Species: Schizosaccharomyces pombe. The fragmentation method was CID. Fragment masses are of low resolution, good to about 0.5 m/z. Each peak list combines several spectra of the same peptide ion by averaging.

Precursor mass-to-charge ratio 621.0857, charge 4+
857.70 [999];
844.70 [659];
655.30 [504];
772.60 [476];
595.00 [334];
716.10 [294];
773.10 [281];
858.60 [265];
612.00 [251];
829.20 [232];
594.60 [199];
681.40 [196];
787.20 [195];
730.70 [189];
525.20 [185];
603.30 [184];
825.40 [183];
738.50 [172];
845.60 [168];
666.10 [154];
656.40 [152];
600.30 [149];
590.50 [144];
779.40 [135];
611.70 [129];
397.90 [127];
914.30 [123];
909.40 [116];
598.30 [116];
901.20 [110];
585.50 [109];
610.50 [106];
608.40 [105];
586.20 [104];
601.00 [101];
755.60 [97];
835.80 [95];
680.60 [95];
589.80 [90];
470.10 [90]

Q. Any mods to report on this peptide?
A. None to report.

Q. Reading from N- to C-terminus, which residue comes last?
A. It is lysine (K).

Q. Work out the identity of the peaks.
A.
397.90,b_7++
470.10,y_4+
598.30,y_5+
612.00,b_11++
655.30,y_6+
656.40,y_6+ isotope
666.10,y_13++
680.60,b_12++
681.40,b_6+
716.10,b_13++
730.70,y_14++
772.60,b_14++
787.20,y_15++
825.40,y_8+
829.20,b_15++
844.70,y_16++
857.70,b_16++
901.20,y_17++
909.40,b_8+
914.30,b_17++

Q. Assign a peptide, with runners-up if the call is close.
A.
- LRPGQEIDLEAHAILGIGQDHAK (very high)

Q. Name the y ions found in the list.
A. y4, y5, y6, y8, y13, y14, y15, y16 and y17.